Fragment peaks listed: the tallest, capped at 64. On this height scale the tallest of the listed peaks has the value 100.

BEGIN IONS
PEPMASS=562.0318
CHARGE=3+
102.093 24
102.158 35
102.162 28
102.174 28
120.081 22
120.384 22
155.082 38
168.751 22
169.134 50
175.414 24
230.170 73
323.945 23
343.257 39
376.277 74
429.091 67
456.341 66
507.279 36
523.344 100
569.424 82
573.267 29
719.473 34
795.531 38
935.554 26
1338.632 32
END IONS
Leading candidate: (+229.16)-LILPELGPVFK(+229.16)
Chance of being right: 99%
Molecular formula: C77[13C]8H140N14[15N]2O18
Calculated monoisotopic mass: 1683.0741 Da
Precursor error: -0.3 ppm
Cleavages seen: 7 of 10
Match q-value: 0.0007
Peaks accounted for: immonium F = 120.081; internal GP = 155.082; cleaved tag = 230.170; b1 = 343.257; y1 = 376.277; b2 = 456.341; y2 = 523.344; b3 = 569.424; y4 = 719.473; b5 = 795.531

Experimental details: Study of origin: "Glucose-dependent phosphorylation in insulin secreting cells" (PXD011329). Sampled organism(s): Rattus norvegicus. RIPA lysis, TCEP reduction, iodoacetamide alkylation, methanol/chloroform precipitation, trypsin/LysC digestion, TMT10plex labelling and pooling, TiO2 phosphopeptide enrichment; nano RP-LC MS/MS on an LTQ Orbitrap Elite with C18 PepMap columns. Sample details: strain: INS-1E; material: cell lysate; medium: Krebs-Ringer bicarbonate HEPES buffer; multiplexed conditions: high glucose 16.7 mM and low glucose 2.5 mM at 5, 30 and 60 min. Enzymatic digestion was performed using trypsin. The experiment used LTQ Orbitrap Elite as its mass spectrometer.